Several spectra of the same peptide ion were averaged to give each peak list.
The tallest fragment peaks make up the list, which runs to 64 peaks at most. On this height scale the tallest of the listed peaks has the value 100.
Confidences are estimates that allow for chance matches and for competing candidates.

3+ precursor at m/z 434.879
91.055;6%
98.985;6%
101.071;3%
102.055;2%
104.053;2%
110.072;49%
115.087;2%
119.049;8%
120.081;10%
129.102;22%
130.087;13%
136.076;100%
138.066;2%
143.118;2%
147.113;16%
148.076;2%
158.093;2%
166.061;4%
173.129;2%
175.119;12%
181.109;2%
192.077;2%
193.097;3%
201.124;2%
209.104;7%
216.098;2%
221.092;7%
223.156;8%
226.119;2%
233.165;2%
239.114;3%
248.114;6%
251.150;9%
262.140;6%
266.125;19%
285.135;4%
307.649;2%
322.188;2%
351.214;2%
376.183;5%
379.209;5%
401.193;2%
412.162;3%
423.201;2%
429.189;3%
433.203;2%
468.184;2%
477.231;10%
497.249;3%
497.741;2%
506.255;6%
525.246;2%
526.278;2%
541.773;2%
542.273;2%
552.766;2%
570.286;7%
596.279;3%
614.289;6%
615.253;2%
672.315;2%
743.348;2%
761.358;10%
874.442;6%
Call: YGAHIFHTNDK (99%)
Elemental formula: C59H83N17O17
Calculated monoisotopic mass: 1301.6153 Da
Share of listed intensity explained: 80%
Bonds covered: 10 of 10
Protein's organism: Escherichia coli
Fragment annotation: y1 (147.113); y2 (262.140); y3 (376.183); y4 (477.231); y5 (614.289); y5++ (307.649); y6 (761.358); y7 (874.442); y8++ (506.255); y9++ (541.773); y10++ (570.286); b2 (221.092); b4 (429.189); b5 (542.273); y1-H2O (129.102); y1-NH3 (130.087); y5-H2O (596.279); y6-H2O (743.348); y8-H2O++ (497.249); y8-NH3++ (497.741); a2 (193.097); a4 (401.193); internal AH-CO (181.109); internal AH (209.104); internal TN (216.098); internal HI-CO (223.156); internal HT (239.114); internal HI (251.150); internal GAH (266.125); internal FH (285.135); internal AHI (322.188); internal GAHI (379.209); internal HTND (468.184); imm H (110.072); imm F (120.081); imm Y (136.076)

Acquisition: Taxonomy: Escherichia coli. Fragmentation was done with HCD.